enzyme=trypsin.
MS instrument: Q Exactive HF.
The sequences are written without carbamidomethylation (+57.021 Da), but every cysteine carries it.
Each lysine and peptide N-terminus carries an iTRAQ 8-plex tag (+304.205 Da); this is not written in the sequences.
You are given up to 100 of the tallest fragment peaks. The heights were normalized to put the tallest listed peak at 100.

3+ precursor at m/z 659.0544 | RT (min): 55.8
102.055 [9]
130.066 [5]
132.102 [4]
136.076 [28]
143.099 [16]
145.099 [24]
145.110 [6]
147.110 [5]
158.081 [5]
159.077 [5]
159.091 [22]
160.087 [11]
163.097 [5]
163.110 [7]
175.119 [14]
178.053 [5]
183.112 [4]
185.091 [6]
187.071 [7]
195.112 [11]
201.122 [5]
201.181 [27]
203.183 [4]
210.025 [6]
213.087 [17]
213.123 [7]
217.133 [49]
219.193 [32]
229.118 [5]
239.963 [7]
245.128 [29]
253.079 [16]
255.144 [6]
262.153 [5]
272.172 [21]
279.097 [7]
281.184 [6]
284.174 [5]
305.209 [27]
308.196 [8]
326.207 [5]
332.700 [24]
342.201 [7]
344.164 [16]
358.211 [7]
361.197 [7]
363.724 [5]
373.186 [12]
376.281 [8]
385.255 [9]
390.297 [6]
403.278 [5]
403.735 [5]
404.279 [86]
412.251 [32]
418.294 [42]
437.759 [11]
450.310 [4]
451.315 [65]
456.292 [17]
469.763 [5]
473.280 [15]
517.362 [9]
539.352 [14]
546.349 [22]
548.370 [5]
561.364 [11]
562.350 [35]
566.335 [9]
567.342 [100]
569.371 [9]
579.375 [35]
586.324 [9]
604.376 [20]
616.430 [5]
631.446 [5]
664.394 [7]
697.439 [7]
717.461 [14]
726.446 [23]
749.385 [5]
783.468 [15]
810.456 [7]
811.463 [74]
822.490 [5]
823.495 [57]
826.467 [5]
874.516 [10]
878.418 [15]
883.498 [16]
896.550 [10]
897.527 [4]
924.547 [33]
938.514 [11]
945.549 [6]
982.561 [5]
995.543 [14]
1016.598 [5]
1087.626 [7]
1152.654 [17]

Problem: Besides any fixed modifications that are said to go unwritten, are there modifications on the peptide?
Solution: No modification to report.

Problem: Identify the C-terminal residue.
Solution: Lysine, written K.

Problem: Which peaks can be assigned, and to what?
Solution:
451.315  y1 +K
579.375  y2 +Q
726.446  y3 +F
363.724  y3(2+)
823.495  y4 +P
412.251  y4(2+)
938.514  y5 +D
469.763  y5(2+)
404.279  b1 +V
567.342  b2 +Y
664.394  b3 +P
811.463  b4 +F
924.547  b5 +I
1152.654  b7 +LD
561.364  y2-H2O
562.350  y2-NH3
403.735  y4-NH3(2+)
376.281  a1
539.352  a2
783.468  a4
896.550  a5
185.091  internal DP-CO
201.122  internal LD-CO
213.087  internal DP
217.133  internal PF-CO
229.118  internal LD
245.128  internal PF
342.201  internal ILD
358.211  internal PFI
373.186  internal PFQ
586.324  internal PFILD
136.076  immonium Y
305.209  intact tag

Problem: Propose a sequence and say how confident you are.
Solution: VYPFILDPFQK
Conf.: secure, 99%

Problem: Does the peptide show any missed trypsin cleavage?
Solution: Zero missed sites.

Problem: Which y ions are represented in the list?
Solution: y1, y2, y3, y4 and y5.